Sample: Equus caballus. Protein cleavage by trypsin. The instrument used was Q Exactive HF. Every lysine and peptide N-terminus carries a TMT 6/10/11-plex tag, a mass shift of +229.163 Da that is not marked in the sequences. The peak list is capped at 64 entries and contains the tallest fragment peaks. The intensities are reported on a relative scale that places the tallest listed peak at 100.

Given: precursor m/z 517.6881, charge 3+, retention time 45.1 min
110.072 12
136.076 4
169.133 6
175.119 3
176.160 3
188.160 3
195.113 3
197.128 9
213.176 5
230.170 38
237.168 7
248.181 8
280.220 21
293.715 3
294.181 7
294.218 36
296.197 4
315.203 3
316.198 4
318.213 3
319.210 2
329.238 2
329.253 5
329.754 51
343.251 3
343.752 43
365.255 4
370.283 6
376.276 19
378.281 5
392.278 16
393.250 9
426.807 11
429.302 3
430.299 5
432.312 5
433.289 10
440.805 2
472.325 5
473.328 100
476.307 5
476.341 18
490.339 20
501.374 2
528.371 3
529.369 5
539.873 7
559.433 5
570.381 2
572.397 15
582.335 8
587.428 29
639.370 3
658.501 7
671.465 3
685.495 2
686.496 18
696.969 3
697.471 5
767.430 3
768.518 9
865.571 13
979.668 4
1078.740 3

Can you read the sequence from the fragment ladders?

Charge 3+ and m/z 517.6881 put the neutral mass of the precursor at 1550.042 Da.

In the y series, reading runs from the C-terminus and begins at water plus a proton (19.018):
y1 376.276: +357.258 = K(+229.16)
y2 473.328: +97.052 = P
y3 572.397: +99.069 = V
y4 671.465: +99.068 = V
y5 768.518: +97.053 = P
y6 865.571: +97.053 = P
Step from the final y ion to the whole peptide (MH+): 685.48 = a mass that would fit K(+229.16) + V, after taking off the terminal +229.16

b ladder, read from the N-terminal end, beginning with a proton (1.007):
b1 587.428: +586.421 = K(+229.16) with the terminal +229.16
b2 686.496: +99.068 = V
b? 979.668: +293.172 = a mass that would fit H + R
b? 1078.740: +99.072 = V
From the final b ion to the full peptide (MH+, water subtracted): 454.30 = a mass that would fit K(+229.16) + P

Peptide match KVPPVVPK; calc. mass 1550.053 Da.

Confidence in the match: firm
Explained peaks:
mz,ion
169.13,int VP-28
195.11,int PP
197.13,int VP
230.17,whole tag
237.17,y2^2
294.18,int VPP
294.22,b1^2
296.20,int PVV
343.75,b2^2
376.28,y1
392.28,b3^2
393.25,int VPPV
433.29,y6^2
440.81,b4^2
473.33,y2
490.34,b5^2
539.87,b6^2
559.43,a1
572.40,y3
587.43,b1
658.50,a2
671.47,y4
686.50,b2
768.52,y5
865.57,y6
979.67,b5
1078.74,b6